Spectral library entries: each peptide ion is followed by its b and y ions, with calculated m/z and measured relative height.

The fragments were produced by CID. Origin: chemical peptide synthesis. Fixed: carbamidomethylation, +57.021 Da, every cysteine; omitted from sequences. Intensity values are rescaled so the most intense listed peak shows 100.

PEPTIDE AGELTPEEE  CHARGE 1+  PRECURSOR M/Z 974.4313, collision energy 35
277.10,1% [y2]; 371.19,1% [b4]; 406.15,1% [y3]; 472.24,3% [b5]; 503.20,100% [y4]
569.29,1% [b6]; 604.25,14% [y5]; 698.34,4% [b7]; 717.33,3% [y6]; 827.38,18% [b8]
846.37,1% [y7]; 903.39,1% [y8]

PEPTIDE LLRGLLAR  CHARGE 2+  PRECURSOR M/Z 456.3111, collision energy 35
175.12,71% [y1]; 227.18,38% [b2]; 246.16,28% [y2]; 265.18,4% [y5 2+]; 277.19,22% [b5 2+]
359.24,25% [y3]; 369.26,14% [b7 2+]; 383.28,42% [b3]; 399.77,33% [y7 2+]; 440.30,33% [b4]
472.32,20% [y4]; 529.35,86% [y5]; 553.38,18% [b5]; 666.47,54% [b6]; 685.45,99% [y6]
737.50,100% [b7]; 798.53,5% [y7]

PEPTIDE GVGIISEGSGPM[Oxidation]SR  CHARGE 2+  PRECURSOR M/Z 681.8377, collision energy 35
214.12,4% [b3]; 262.15,5% [y2]; 327.20,21% [b4]; 354.16,1% [y7 2+]; 409.19,1% [y3]
418.68,1% [y8 2+]; 440.29,22% [b5]; 462.20,1% [y9 2+]; 506.24,22% [y4]; 518.74,7% [y10 2+]
527.32,9% [b6]; 563.26,50% [y5]; 575.28,7% [y11 2+]; 603.79,14% [y12 2+]; 650.29,32% [y6]
653.33,1% [y13 2+]; 656.36,18% [b7]; 707.31,65% [y7]; 713.38,6% [b8]; 800.41,19% [b9]
836.36,27% [y8]; 857.44,9% [b10]; 923.39,100% [y9]; 954.49,1% [b11]; 1036.47,74% [y10]
1101.52,5% [b12]; 1149.56,1% [y11]; 1188.56,4% [b13]; 1206.58,2% [y12]

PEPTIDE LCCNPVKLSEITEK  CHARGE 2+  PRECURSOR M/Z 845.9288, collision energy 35
274.12,16% [b2]; 276.16,7% [y2]; 377.20,35% [y3]; 410.23,2% [y7 2+]; 434.15,13% [b3]
474.27,2% [y8 2+]; 490.29,38% [y4]; 493.25,3% [b8 2+]; 548.20,17% [b4]; 572.33,7% [y10 2+]
601.29,11% [b10 2+]; 619.33,14% [y5]; 629.36,7% [y11 2+]; 645.25,7% [b5]; 657.83,9% [b11 2+]
706.36,54% [y6]; 708.35,9% [b12 2+]; 709.37,67% [y12 2+]; 744.32,21% [b6]; 772.88,10% [b13 2+]
789.39,45% [y13 2+]; 819.45,73% [y7]; 872.41,11% [b7]; 947.54,44% [y8]; 985.50,29% [b8]
1046.61,10% [y9]; 1072.53,9% [b9]; 1143.66,100% [y10]; 1201.57,37% [b10]; 1257.70,26% [y11]
1314.65,23% [b11]; 1415.70,15% [b12]; 1417.74,28% [y12]; 1544.74,17% [b13]; 1577.77,1% [y13]

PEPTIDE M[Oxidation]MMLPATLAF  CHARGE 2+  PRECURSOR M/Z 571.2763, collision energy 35
166.09,48% [y1]; 237.12,46% [y2]; 279.08,7% [b2]; 350.21,29% [y3]; 410.12,25% [b3]
451.26,35% [y4]; 522.29,31% [y5]; 523.21,39% [b4]; 619.34,19% [y6]; 620.26,13% [b5]
691.30,100% [b6]; 732.43,20% [y7]; 792.35,30% [b7]; 863.47,15% [y8]; 905.43,91% [b8]
976.47,84% [b9]; 994.51,8% [y9]

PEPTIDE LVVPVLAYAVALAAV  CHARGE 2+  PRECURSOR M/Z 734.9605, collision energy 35
213.16,4% [b2]; 260.16,6% [y3]; 312.23,18% [b3]; 373.24,5% [y4]; 409.28,3% [b4]
444.28,8% [y5]; 508.35,12% [b5]; 543.35,7% [y6]; 614.39,30% [y7]; 621.43,33% [b6]
692.47,100% [b7]; 777.45,82% [y8]; 848.49,8% [y9]; 855.53,45% [b8]; 926.57,13% [b9]
961.57,16% [y10]; 1025.64,18% [b10]; 1096.68,8% [b11]; 1157.69,16% [y12]; 1209.76,18% [b12]
1256.76,2% [y13]; 1280.80,12% [b13]; 1351.83,2% [b14]

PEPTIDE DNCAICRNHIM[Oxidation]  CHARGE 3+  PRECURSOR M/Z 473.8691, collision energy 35
208.60,1% [y3 2+]; 265.62,4% [y4 2+]; 416.20,20% [y3]; 423.69,61% [y6 2+]; 461.14,7% [b4]
502.71,9% [b8 2+]; 530.24,21% [y4]; 571.23,40% [b9 2+]; 574.23,100% [b5]; 652.79,12% [y10 2+]
686.34,4% [y5]; 734.26,3% [b6]; 846.37,2% [y6]; 890.36,1% [b7]; 959.45,1% [y7]
1004.40,1% [b8]; 1030.49,1% [y8]; 1141.46,1% [b9]

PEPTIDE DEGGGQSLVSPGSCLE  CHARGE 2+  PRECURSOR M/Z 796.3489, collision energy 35
245.08,2% [b2]; 261.14,3% [y2]; 302.10,1% [b3]; 359.12,2% [b4]; 416.14,1% [b5]
421.18,3% [y3]; 508.21,2% [y4]; 544.20,8% [b6]; 565.23,2% [y5]; 631.23,12% [b7]
662.28,32% [y6]; 744.32,9% [b8]; 749.31,100% [y7]; 843.38,84% [b9]; 848.38,9% [y8]
930.42,30% [b10]; 961.47,7% [y9]; 1027.47,3% [b11]; 1048.50,9% [y10]; 1084.49,2% [b12]
1171.52,3% [b13]; 1176.56,1% [y11]; 1233.58,2% [y12]; 1290.60,1% [y13]; 1331.55,5% [b14]
1347.62,4% [y14]; 1444.64,2% [b15]; 1476.66,1% [y15]

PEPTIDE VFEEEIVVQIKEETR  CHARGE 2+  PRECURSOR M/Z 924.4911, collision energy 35
276.17,7% [y2]; 376.19,5% [b3]; 405.21,8% [y3]; 452.25,1% [y7 2+]; 505.23,6% [b4]
534.25,28% [y4]; 551.32,2% [y9 2+]; 607.86,5% [y10 2+]; 634.27,16% [b5]; 662.35,39% [y5]
672.38,11% [y11 2+]; 722.39,1% [b12 2+]; 736.90,18% [y12 2+]; 747.36,32% [b6]; 775.43,36% [y6]
801.42,39% [y13 2+]; 837.44,2% [b14 2+]; 846.42,30% [b7]; 874.96,19% [y14 2+]; 903.49,73% [y7]
945.49,15% [b8]; 1002.56,100% [y8]; 1073.55,10% [b9]; 1101.63,94% [y9]; 1186.64,15% [b10]
1214.71,37% [y10]; 1314.73,1% [b11]; 1343.75,15% [y11]; 1443.77,7% [b12]; 1472.80,7% [y12]
1572.82,14% [b13]; 1601.84,5% [y13]; 1673.86,3% [b14]; 1748.91,1% [y14]

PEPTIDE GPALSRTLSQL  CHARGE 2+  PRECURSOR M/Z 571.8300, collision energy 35
155.08,1% [b2]; 226.12,14% [b3]; 260.16,9% [y2]; 291.67,1% [b6 2+]; 339.20,16% [b4]
342.20,1% [b7 2+]; 347.19,34% [y3]; 359.22,1% [y6 2+]; 426.23,5% [b5]; 442.25,5% [b9 2+]
459.27,32% [y8 2+]; 460.28,5% [y4]; 494.79,3% [y9 2+]; 506.28,67% [b10 2+]; 543.32,7% [y10 2+]
561.32,6% [y5]; 582.34,13% [b6]; 683.38,10% [b7]; 717.43,14% [y6]; 796.47,100% [b8]
804.46,52% [y7]; 883.50,33% [b9]; 917.54,14% [y8]; 988.58,6% [y9]; 1011.56,5% [b10]

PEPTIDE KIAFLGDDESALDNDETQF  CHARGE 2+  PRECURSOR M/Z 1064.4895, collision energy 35
313.22,2% [b3]; 395.19,11% [y3]; 460.29,13% [b4]; 495.25,1% [b9 2+]; 524.24,4% [y4]
573.38,22% [b5]; 574.29,7% [b11 2+]; 630.40,5% [b6]; 639.26,5% [y5]; 688.34,6% [b13 2+]
745.36,21% [b14 2+]; 745.42,21% [b7]; 753.30,13% [y6]; 802.88,6% [b15 2+]; 860.45,21% [b8]
867.40,12% [b16 2+]; 868.33,31% [y7]; 917.92,23% [b17 2+]; 981.42,80% [y8]; 981.95,80% [b18 2+]
989.49,39% [b9]; 1052.45,14% [y9]; 1076.53,18% [b10]; 1139.49,21% [y10]; 1147.56,63% [b11]
1260.65,100% [b12]; 1268.53,8% [y11]; 1375.67,47% [b13]; 1383.55,7% [y12]; 1489.72,16% [b14]
1498.58,2% [y13]; 1555.60,22% [y14]; 1604.74,15% [b15]; 1668.69,12% [y15]; 1733.79,28% [b16]
1815.76,13% [y16]; 1834.83,25% [b17]; 1886.79,5% [y17]; 1962.89,1% [b18]; 1999.88,1% [y18]

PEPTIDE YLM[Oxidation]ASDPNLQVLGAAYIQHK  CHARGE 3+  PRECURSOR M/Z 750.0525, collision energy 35
263.16,3% [y4 2+]; 277.15,6% [b2]; 284.17,3% [y2]; 380.21,2% [y6 2+]; 412.23,3% [y3]
424.19,8% [b3]; 444.24,5% [y8 2+]; 495.23,5% [b4]; 525.31,5% [y4]; 550.32,4% [y10 2+]
582.26,6% [b5]; 614.35,5% [y11 2+]; 688.38,12% [y5]; 697.29,24% [b6]; 759.41,7% [y6]
776.44,69% [y14 2+]; 794.34,1% [b7]; 830.45,5% [y7]; 833.95,39% [y15 2+]; 877.47,68% [y16 2+]
887.47,12% [y8]; 908.38,4% [b8]; 912.98,93% [y17 2+]; 986.50,100% [y18 2+]; 1000.56,16% [y9]
1021.47,5% [b9]; 1043.04,8% [y19 2+]; 1051.52,6% [b19 2+]; 1099.63,5% [y10]; 1149.52,3% [b10]
1227.68,1% [y11]; 1248.59,4% [b11]; 1340.77,1% [y12]; 1454.81,1% [y13]; 1489.74,1% [b14]
1551.86,1% [y14]; 1560.77,1% [b15]

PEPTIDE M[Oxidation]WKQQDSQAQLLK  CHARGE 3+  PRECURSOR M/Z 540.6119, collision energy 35
187.14,2% [y3 2+]; 251.17,7% [y4 2+]; 260.20,13% [y2]; 286.69,3% [y5 2+]; 295.64,3% [b4 2+]
334.12,22% [b2]; 350.72,16% [y6 2+]; 359.67,10% [b5 2+]; 373.28,15% [y3]; 394.24,16% [y7 2+]
417.18,61% [b6 2+]; 451.75,27% [y8 2+]; 460.70,37% [b7 2+]; 462.22,6% [b3]; 501.34,30% [y4]
515.78,40% [y9 2+]; 524.73,32% [b8 2+]; 560.25,17% [b9 2+]; 572.38,100% [y5]; 579.81,7% [y10 2+]
590.28,13% [b4]; 624.28,22% [b10 2+]; 643.86,50% [y11 2+]; 680.82,46% [b11 2+]; 700.44,53% [y6]
718.33,10% [b5]; 736.90,45% [y12 2+]; 737.36,45% [b12 2+]; 787.47,46% [y7]; 833.36,11% [b6]
902.49,25% [y8]; 920.39,7% [b7]; 1030.55,1% [y9]; 1048.45,1% [b8]; 1119.49,1% [b9]
1158.61,1% [y10]; 1247.55,1% [b10]